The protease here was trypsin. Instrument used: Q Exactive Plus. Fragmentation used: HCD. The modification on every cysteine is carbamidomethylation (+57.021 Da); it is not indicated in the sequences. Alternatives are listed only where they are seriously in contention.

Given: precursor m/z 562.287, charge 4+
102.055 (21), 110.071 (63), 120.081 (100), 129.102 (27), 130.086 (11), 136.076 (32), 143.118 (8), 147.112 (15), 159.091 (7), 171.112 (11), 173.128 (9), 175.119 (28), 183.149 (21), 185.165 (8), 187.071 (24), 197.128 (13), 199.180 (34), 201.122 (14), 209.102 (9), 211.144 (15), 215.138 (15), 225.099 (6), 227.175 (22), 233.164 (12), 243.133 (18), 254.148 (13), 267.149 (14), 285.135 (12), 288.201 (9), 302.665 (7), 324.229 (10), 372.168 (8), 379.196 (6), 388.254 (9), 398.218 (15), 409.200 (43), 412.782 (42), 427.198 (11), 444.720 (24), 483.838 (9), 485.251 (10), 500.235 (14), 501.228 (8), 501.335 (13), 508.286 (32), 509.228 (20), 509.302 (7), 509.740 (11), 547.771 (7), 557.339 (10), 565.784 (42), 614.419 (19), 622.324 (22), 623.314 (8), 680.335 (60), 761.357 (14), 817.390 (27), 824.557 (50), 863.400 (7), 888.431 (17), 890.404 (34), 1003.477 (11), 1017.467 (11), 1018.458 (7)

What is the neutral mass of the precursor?
2245.119 Da, obtained as 4 × (m/z − 1.00728).

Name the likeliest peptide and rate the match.
LFHSFEELLLEAHGDYGLR (0.99)

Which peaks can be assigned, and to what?
- 102.055: imm(E)
- 110.071: imm(H)
- 120.081: imm(F)
- 136.076: imm(Y)
- 143.118: int. GL-28
- 171.112: int. GL
- 175.119: y1
- 199.180: int. LL-28
- 209.102: int. AH
- 225.099: int. HS
- 227.175: int. LL
- 233.164: a2
- 243.133: b4^2+
- 285.135: int. FH
- 288.201: y2
- 372.168: int. FHS
- 398.218: b3
- 409.200: y7^2+
- 444.720: y8^2+
- 485.251: b4
- 500.235: y9-18^2+
- 508.286: y4
- 565.784: y10^2+
- 622.324: y11^2+
- 623.314: y5
- 680.335: y6
- 761.357: b6
- 817.390: y7
- 888.431: y8
- 890.404: b7
- 1003.477: b8
- 1017.467: y9

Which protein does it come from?
RWD domain-containing protein 2A (RWDD2A, Q9UIY3), residues 238 to 256.

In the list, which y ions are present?
y1, y2, y4, y5, y6, y7, y8, y9, y10 and y11.

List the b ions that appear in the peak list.
b3, b4, b6, b7 and b8.